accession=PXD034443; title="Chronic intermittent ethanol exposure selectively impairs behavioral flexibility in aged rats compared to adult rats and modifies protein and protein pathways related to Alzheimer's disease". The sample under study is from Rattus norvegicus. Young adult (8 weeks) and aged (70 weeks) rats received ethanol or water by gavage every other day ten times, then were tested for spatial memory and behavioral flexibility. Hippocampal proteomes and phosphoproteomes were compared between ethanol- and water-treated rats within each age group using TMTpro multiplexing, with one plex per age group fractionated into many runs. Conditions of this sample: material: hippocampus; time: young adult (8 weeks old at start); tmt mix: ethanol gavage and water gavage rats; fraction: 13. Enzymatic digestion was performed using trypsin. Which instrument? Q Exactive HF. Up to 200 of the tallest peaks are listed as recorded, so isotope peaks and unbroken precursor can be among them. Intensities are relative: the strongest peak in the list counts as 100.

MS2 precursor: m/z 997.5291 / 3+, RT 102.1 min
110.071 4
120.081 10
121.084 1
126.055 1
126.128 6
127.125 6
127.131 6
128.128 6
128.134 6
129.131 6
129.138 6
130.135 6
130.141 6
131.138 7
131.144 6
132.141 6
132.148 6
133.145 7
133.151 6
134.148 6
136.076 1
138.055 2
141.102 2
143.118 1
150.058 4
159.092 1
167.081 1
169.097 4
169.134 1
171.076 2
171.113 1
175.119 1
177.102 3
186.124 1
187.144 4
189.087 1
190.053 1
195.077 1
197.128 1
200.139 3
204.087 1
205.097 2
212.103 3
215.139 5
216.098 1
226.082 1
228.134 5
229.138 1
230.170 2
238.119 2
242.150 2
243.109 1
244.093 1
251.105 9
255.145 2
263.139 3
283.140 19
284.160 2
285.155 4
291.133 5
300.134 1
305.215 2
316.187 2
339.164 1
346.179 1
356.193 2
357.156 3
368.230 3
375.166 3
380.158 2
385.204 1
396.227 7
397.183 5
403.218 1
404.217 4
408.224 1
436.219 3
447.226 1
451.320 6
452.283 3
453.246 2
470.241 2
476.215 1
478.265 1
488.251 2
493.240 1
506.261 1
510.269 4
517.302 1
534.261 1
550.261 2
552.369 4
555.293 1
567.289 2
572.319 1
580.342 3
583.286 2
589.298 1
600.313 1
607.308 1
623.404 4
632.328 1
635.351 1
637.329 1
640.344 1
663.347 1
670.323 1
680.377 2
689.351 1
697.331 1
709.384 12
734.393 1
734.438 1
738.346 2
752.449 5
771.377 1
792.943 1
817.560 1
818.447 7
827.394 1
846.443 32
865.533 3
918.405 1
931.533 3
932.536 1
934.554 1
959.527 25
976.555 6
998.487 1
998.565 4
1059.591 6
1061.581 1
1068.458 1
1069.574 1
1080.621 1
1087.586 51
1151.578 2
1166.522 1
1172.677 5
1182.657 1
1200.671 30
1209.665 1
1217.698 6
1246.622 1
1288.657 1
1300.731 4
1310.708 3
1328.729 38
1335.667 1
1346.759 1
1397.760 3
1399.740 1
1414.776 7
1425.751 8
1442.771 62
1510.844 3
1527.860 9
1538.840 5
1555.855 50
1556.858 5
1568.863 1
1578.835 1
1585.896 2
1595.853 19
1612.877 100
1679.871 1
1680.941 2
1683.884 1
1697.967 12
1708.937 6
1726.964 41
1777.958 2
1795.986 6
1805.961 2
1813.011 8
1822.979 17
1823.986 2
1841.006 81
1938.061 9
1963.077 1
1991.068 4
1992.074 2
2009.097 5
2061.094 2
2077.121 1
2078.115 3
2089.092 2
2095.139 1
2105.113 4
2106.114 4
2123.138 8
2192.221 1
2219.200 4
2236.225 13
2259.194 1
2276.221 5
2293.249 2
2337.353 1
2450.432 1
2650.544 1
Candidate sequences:
1. [TMTpro]-FQEHLQLQNLGINPANIGFSTLTM, probability 99%
Modified residues: a TMTpro tag on the N-terminus; Chemical formula: C128[13C]7H213N33[15N]2O39S; Error: -0.0 ppm; Matched intensity: 67%; Bonds covered: 15 of 23; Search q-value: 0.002; Source protein: Clathrin heavy chain 1 (Cltc, P11442); Protein positions: 9-32; Protein's organism: Rattus norvegicus
Assigned peaks: {"150.058": "y1", "251.105": "y2", "1151.578": "y11", "452.283": "b1", "580.342": "b2", "709.384": "b3", "846.443": "b4", "959.527": "b5", "1087.586": "b6", "1200.671": "b7", "1328.729": "b8", "1442.771": "b9", "1555.855": "b10", "1612.877": "b11", "1061.581": "b16++", "346.179": "y3-H2O", "447.226": "y4-H2O", "534.261": "y5-H2O", "738.346": "y7-H2O", "1069.574": "b6-H2O", "1182.657": "b7-H2O", "1310.708": "b8-H2O", "1425.751": "b9-NH3", "1538.840": "b10-NH3", "1595.853": "b11-NH3", "1708.937": "b12-NH3", "1822.979": "b13-NH3", "1991.068": "b15-NH3", "2105.113": "b16-NH3", "818.447": "a4", "931.533": "a5", "1059.591": "a6", "1172.677": "a7", "1300.731": "a8", "1414.776": "a9", "1527.860": "a10", "141.102": "int PA-CO", "143.118": "int LG-CO", "169.097": "int PA", "171.076": "int ST-H2O", "171.113": "int LG", "177.102": "int GF-CO", "187.144": "int TL-CO", "189.087": "int ST", "197.128": "int TL-H2O", "200.139": "int NL-CO", "205.097": "int GF", "212.103": "int NP", "215.139": "int TL", "228.134": "int NL", "242.150": "int LQ", "243.109": "int QN", "283.140": "int NPA", "285.155": "int NLG", "316.187": "int TLT", "356.193": "int LQN", "396.227": "int INPA", "397.183": "int NPAN", "403.218": "int STLT", "453.246": "int PANIG", "600.313": "int PANIGF", "110.071": "imm(H)", "120.081": "imm(F)", "305.215": "tag ion", "126.128": "reporter", "127.125": "reporter", "127.131": "reporter", "128.128": "reporter", "128.134": "reporter", "129.131": "reporter", "129.138": "reporter", "130.135": "reporter", "130.141": "reporter", "131.138": "reporter", "131.144": "reporter", "132.141": "reporter", "132.148": "reporter", "133.145": "reporter", "133.151": "reporter", "134.148": "reporter", "121.084": "imm(F) M+1", "229.138": "int NL M+1", "932.536": "a5 M+1", "1556.858": "b10 M+1", "1823.986": "b13-NH3 M+1", "1992.074": "b15-NH3 M+1", "2106.114": "b16-NH3 M+1"}